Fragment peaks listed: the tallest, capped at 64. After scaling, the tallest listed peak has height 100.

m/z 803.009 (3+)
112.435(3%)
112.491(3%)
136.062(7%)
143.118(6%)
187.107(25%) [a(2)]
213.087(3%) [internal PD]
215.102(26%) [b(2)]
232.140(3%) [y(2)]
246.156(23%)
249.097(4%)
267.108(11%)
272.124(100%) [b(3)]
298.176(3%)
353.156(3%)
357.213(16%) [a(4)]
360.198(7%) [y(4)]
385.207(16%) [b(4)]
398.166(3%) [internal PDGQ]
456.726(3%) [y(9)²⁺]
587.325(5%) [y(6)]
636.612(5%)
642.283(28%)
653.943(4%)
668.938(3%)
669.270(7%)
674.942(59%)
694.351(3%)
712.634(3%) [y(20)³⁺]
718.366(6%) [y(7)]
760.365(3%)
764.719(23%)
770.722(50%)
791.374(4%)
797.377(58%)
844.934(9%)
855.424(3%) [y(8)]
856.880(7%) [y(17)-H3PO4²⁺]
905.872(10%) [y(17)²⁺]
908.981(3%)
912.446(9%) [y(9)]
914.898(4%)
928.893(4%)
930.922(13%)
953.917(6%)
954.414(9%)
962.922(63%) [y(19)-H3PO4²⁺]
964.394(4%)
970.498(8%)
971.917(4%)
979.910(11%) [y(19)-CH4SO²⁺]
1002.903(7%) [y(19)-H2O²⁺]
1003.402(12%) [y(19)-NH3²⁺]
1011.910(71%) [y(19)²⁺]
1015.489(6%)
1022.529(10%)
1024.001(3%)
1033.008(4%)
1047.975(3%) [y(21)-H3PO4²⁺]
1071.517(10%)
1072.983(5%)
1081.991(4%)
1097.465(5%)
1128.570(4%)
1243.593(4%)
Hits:
* DVGLPDGQM[Oxidation]GNS[Phospho]EVGHMNLGAGR: 0.90
Share of listed intensity explained: 49%
Cleavages seen: 10 of 22
Protein match: 2,3-bisphosphoglycerate-independent phosphoglycerate mutase (gpmI, Q9HU53)
Protein positions: 53-75
Observed mass: 2406.005 Da
Cleavage: one end was not made by the enzyme

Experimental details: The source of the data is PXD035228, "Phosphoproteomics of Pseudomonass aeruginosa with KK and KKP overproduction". The specimen is from Pseudomonas aeruginosa PAO1. Proteins were subjected to digestion with trypsin. Fragmentation by HCD; spectra measured on Q Exactive HF.